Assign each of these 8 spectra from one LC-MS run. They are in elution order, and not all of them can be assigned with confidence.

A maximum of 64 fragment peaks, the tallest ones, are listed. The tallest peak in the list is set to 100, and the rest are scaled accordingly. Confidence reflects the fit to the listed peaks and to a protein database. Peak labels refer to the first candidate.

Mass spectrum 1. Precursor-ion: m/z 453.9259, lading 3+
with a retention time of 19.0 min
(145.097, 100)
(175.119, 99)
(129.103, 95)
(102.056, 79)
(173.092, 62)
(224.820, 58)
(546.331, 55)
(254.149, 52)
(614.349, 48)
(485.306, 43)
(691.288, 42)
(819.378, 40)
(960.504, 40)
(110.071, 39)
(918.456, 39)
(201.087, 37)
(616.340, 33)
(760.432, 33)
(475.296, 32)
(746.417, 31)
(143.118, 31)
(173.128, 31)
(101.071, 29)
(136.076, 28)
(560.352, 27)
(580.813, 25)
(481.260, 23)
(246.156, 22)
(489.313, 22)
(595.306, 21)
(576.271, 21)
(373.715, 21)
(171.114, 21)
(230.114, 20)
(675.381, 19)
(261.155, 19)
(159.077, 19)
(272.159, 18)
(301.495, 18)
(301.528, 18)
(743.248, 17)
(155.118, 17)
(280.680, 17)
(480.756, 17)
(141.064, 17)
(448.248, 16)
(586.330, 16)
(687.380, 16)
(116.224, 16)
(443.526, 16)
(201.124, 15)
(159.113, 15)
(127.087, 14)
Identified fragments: 175.119 -> y1, 475.296 -> y4, 546.331 -> y5, 675.381 -> y6, 746.417 -> y7, 373.715 -> y7++, 960.504 -> y9, 480.756 -> y9++, 580.813 -> y11++, 616.340 -> y12++, 614.349 -> b6, 448.248 -> precursor-NH3+++, 254.149 -> int. ATV-H2O, 272.159 -> int. ATV, 102.056 -> imm(E)
First choice: KATVAE[+14.0157]AEAATKR
ID confidence: 0.75
Close rivals: something unlisted, 0.25

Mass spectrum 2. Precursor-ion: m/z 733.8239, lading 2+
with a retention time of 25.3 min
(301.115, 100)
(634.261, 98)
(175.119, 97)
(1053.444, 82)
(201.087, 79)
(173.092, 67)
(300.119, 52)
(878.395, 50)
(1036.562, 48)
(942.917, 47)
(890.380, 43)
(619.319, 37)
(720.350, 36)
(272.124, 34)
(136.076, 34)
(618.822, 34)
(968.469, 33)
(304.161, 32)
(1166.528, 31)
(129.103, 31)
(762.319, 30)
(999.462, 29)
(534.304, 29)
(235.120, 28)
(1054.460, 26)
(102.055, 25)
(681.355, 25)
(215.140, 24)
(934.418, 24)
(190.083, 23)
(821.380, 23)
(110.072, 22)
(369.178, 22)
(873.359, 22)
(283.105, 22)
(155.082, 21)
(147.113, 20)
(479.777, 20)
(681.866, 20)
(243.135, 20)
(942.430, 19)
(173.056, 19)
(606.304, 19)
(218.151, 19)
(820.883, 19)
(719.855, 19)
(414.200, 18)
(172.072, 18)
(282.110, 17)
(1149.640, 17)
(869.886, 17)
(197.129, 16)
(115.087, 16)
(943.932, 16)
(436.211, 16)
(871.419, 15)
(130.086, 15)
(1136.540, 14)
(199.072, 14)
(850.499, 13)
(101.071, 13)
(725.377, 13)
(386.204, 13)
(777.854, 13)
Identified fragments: 175.119 -> y1, 634.261 -> y5, 762.319 -> y6, 890.380 -> y7, 1053.444 -> y8, 1166.528 -> y9, 173.056 -> b2, 301.115 -> b3, 414.200 -> b4, 873.359 -> y7-NH3, 283.105 -> b3-H2O, 386.204 -> a4, 101.071 -> imm(Q), 136.076 -> imm(Y)
First choice: N[+0.9840]GQLYQQPC[+57.0215]SDR
ID confidence: 0.95
Close rivals: -
Modified residues: deamidation on N1 and carbamidomethylation on C9
Precursor mass error: +5.2 ppm
Explained intensity: 32%
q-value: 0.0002

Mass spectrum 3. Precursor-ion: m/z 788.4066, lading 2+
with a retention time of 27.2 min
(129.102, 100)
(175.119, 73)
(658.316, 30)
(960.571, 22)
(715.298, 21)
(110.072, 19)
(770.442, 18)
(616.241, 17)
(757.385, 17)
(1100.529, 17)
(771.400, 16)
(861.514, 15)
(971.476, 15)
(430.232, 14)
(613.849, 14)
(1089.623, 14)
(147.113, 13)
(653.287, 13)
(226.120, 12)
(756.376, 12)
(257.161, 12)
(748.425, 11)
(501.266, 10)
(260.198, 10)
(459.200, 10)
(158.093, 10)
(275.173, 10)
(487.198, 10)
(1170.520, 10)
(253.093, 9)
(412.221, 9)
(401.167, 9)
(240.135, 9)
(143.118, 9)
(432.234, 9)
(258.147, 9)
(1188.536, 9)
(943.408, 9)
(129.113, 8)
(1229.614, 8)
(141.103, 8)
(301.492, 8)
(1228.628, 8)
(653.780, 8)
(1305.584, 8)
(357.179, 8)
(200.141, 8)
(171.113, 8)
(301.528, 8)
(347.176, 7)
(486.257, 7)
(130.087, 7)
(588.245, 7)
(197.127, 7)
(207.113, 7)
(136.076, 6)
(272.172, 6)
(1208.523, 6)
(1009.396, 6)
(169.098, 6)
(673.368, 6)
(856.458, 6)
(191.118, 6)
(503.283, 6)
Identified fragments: 175.119 -> y1, 658.316 -> y6, 757.385 -> y7, 856.458 -> y8, 971.476 -> y9, 1100.529 -> y10, 1228.628 -> y11, 347.176 -> b3, 158.093 -> y1-NH3, 191.118 -> a2, 129.113 -> imm(R)
First choice: FAQKEDVVPAEADR with an M+1 precursor
ID confidence: 0.90
Close rivals: -
Modified residues: none
Explained intensity: 24%
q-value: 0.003
Taxon: Streptomyces peucetius

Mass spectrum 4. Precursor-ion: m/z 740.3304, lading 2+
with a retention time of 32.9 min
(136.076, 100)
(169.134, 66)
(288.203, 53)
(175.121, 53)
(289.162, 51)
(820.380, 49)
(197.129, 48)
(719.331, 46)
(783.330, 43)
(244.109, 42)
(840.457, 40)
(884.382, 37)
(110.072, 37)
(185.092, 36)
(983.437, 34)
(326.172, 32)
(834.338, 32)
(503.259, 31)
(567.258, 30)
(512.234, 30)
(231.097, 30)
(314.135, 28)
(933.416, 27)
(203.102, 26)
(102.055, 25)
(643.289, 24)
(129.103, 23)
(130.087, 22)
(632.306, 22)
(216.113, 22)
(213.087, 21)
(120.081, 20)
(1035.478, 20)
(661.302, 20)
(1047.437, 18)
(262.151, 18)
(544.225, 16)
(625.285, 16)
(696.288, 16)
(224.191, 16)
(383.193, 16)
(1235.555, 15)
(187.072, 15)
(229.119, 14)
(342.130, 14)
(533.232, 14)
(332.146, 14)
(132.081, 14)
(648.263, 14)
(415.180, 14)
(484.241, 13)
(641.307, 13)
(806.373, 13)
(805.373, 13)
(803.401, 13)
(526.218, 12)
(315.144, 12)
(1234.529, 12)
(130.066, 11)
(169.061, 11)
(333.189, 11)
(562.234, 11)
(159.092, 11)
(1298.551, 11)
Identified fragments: 175.121 -> y1, 289.162 -> y2, 533.232 -> y4, 648.263 -> y5, 834.338 -> y6, 933.416 -> y7, 102.055 -> imm(E), 159.092 -> imm(W)
First choice: LGM[+15.9949]TQVWDEN[+0.9840]NR
ID confidence: 0.65
Close rivals: LGM[+15.9949]TQVWDENN[+0.9840]R, 0.05; something unlisted, 0.30
Same sequence; the site is what is uncertain.

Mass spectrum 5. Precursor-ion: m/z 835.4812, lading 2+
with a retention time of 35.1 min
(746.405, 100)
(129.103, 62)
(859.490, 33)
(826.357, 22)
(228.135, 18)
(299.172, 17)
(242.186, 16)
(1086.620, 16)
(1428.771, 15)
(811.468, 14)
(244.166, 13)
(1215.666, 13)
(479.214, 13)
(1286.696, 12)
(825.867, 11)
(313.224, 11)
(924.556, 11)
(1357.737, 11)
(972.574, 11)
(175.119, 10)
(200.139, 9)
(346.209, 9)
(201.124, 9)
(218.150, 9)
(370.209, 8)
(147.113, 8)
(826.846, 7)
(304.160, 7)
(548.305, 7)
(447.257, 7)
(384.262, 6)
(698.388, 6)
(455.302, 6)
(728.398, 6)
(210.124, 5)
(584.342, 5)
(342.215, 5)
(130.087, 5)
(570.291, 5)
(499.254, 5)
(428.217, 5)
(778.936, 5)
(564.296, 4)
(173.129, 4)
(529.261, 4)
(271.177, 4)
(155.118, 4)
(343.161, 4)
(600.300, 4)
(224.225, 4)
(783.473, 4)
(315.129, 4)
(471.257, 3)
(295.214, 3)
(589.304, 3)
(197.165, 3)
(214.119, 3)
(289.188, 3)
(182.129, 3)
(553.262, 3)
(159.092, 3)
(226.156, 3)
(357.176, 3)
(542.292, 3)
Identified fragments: 147.113 -> y1, 218.150 -> y2, 289.188 -> y3, 346.209 -> y4, 447.257 -> y5, 548.305 -> y6, 746.405 -> y8, 859.490 -> y9, 972.574 -> y10, 924.556 -> b9, 129.103 -> y1-H2O, 130.087 -> y1-NH3, 200.139 -> y2-H2O, 201.124 -> y2-NH3, 271.177 -> y3-H2O, 728.398 -> y8-H2O, 214.119 -> int. AAA, 343.161 -> int. AAAE, 529.261 -> int. PTTTGA
First choice: ARAAAEKIIPTTTGAAK
ID confidence: 0.75
Close rivals: something unlisted, 0.25

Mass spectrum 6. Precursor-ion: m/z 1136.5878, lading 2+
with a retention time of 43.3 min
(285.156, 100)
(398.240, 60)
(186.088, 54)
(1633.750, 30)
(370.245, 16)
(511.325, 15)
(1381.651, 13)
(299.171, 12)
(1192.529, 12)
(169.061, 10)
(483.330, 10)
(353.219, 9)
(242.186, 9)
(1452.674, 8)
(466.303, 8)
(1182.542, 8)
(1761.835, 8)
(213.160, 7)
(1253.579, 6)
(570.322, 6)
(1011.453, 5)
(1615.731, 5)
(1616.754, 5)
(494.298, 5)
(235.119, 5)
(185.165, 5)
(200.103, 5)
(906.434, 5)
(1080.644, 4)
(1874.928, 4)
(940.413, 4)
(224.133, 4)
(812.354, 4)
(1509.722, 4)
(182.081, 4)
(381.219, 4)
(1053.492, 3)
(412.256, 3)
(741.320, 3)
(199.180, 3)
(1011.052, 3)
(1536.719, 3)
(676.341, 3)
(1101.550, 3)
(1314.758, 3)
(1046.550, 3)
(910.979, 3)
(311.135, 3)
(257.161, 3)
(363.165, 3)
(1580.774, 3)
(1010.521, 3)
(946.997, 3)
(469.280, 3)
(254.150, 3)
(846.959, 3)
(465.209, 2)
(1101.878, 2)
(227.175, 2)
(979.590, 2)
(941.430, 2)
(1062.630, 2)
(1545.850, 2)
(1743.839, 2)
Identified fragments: 182.081 -> y1, 1192.529 -> y10, 1633.750 -> y15, 1761.835 -> y16, 1874.928 -> y17, 186.088 -> b2, 285.156 -> b3, 398.240 -> b4, 511.325 -> b5, 979.590 -> b10, 1080.644 -> b11, 1314.758 -> b13, 910.979 -> b17++, 1010.521 -> b19++, 363.165 -> y3-H2O, 940.413 -> y8-H2O, 1615.731 -> y15-H2O, 1743.839 -> y16-H2O, 169.061 -> b2-NH3, 494.298 -> b5-NH3, 1062.630 -> b11-H2O, 257.161 -> a3, 370.245 -> a4, 483.330 -> a5, 185.165 -> int. VI-CO, 199.180 -> int. II-CO, 200.103 -> int. AQ, 213.160 -> int. VI, 227.175 -> int. II, 235.119 -> int. PH, 242.186 -> int. IK, 465.209 -> int. PHTE, 741.320 -> int. PHTEFE
First choice: GQVIIKPGSVTPHTEFEAQAY
ID confidence: 0.99
Close rivals: -
Modified residues: none
Precursor mass error: +3.3 ppm
Explained intensity: 73%
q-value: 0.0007
Taxon: Streptomyces peucetius

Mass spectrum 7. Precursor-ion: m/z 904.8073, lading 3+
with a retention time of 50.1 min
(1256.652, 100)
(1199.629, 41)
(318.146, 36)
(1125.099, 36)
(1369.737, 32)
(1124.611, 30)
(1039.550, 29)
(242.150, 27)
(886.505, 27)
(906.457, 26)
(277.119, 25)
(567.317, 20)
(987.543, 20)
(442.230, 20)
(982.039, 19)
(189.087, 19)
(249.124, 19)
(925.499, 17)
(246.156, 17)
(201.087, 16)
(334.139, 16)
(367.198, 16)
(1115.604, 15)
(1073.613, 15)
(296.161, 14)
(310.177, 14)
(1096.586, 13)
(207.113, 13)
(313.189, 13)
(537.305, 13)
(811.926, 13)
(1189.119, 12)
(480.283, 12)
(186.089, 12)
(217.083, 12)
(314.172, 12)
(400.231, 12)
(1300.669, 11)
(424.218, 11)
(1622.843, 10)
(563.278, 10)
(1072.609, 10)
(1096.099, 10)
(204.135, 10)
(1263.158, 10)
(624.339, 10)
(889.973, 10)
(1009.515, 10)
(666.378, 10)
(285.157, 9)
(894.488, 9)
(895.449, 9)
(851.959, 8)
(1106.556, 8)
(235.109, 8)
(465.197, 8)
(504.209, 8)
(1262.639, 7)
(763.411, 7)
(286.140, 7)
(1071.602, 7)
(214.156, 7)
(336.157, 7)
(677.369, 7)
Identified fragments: 310.177 -> y2, 480.283 -> y4, 567.317 -> y5, 666.378 -> y6, 894.488 -> y8, 1009.515 -> y9, 1300.669 -> y11, 1622.843 -> y13, 811.926 -> y13++, 889.973 -> y15++, 925.499 -> y16++, 982.039 -> y17++, 1039.550 -> y18++, 1096.099 -> y19++, 1124.611 -> y20++, 1189.119 -> y21++, 1262.639 -> y22++, 189.087 -> b2, 336.157 -> b3, 465.197 -> b4, 1115.604 -> y20-H2O++, 318.146 -> b3-H2O, 504.209 -> b5-H2O, 242.150 -> int. IAG, 286.140 -> int. GID, 334.139 -> int. FEG
First choice: TSFEGIDIAGVHK[+57.0215]YKDEVVSGLYK
ID confidence: 0.40
Close rivals: TSFEGIDIAGVH[+57.0215]KYKDEVVSGLYK, 0.30; something unlisted, 0.30
Same sequence; the site is what is uncertain.

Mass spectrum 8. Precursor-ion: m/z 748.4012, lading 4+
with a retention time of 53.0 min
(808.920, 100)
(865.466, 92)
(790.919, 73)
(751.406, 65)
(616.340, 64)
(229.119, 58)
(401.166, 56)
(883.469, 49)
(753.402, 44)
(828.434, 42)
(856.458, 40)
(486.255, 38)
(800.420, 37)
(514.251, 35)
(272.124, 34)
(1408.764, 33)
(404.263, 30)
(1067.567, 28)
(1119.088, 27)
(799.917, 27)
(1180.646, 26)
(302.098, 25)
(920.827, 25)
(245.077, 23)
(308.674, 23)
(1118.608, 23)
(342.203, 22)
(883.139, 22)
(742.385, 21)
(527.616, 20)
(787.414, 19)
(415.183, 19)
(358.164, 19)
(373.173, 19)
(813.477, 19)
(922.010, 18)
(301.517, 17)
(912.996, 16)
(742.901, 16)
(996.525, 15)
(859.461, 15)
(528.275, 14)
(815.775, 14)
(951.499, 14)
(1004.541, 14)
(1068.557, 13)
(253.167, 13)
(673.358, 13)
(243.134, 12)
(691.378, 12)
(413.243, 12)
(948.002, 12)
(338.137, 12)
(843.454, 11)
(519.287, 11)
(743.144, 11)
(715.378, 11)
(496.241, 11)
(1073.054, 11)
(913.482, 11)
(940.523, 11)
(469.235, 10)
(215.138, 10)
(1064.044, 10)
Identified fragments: 404.263 -> y3, 519.287 -> y4, 616.340 -> y5, 308.674 -> y5++, 753.402 -> y6, 742.385 -> y13++, 790.919 -> y14++, 527.616 -> y14+++, 815.775 -> y23+++, 859.461 -> y24+++, 883.139 -> y25+++, 920.827 -> y26+++, 229.119 -> b2, 342.203 -> b3, 413.243 -> b4, 828.434 -> b8, 1408.764 -> b14, 1118.608 -> b22++, 883.469 -> y25+++ iso1
First choice: DILAMGARPVAVVDPLRFGAADHPDTKR with an M+2 precursor
ID confidence: 0.85
Close rivals: DIIAMGARPVAVVDPLRFGAADHPDTKR with an M+2 precursor, 0.05
The I/L forms fit the peaks equally well.
Modified residues: none
Explained intensity: 36%

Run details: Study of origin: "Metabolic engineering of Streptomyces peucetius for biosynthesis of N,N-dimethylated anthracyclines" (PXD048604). Species: Streptomyces peucetius subsp. caesius. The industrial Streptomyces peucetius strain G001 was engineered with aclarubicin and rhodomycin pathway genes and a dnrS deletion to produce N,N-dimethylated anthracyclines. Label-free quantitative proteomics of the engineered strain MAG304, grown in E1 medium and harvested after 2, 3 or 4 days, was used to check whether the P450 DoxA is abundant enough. Digestion of the proteins employed trypsin. Precursors were fragmented using HCD; instrument: Q Exactive HF.